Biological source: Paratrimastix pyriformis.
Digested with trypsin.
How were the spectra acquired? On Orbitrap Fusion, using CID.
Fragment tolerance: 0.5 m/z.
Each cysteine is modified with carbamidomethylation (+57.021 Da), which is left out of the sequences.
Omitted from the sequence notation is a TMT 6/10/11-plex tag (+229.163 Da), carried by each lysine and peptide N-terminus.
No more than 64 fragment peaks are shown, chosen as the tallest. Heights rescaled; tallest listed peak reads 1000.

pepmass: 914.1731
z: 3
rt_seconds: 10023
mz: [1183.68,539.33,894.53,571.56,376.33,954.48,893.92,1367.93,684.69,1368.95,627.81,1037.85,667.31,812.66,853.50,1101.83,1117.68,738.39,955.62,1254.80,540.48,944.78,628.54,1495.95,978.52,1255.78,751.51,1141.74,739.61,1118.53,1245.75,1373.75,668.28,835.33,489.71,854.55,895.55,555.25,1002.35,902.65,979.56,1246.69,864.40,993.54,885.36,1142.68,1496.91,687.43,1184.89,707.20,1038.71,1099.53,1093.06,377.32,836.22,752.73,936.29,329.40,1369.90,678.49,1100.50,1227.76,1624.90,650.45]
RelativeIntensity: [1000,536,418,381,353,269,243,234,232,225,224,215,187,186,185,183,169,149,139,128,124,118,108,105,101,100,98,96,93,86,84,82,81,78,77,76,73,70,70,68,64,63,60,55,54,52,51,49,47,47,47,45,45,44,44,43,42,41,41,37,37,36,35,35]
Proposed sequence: VPEPVLNYLIQQYTDAQYK, probability 0.99
Mods: only the fixed ones
Monoisotopic mass: 2739.4889 Da
Backbone bonds with an ion: 16 of 18
Organism: Paratrimastix pyriformis
Measured neutral mass: 2739.497 Da
Marked peaks:
  539.33 y2
  571.56 b8^2
  376.33 y1
  954.48 y6
  893.92 b13^2
  1367.93 b10
  684.69 b10^2
  1368.95 b10 iso1
  627.81 b9^2
  1037.85 b16^2
  667.31 y3
  812.66 b12^2
  853.50 y5
  1101.83 b17^2
  1117.68 y7
  738.39 y4
  955.62 y6 iso1
  1254.80 b9
  540.48 y2 iso1
  944.78 b14^2
  1495.95 b11
  978.52 b7
  1255.78 b9 iso1
  751.51 b5
  1141.74 b8
  1118.53 y7 iso1
  1245.75 y8
  1373.75 y9
  668.28 y3 iso1
  854.55 y5 iso1
  555.25 b3
  1002.35 b15^2
  979.56 b7 iso1
  1246.69 y8 iso1
  864.40 b6
  1142.68 b8 iso1
  1496.91 b11 iso1
  687.43 y9^2
  1099.53 y7-H2O
  377.32 y1 iso1
  329.40 b1
  678.49 y9-H2O^2
  1227.76 y8-H2O
  650.45 y3-NH3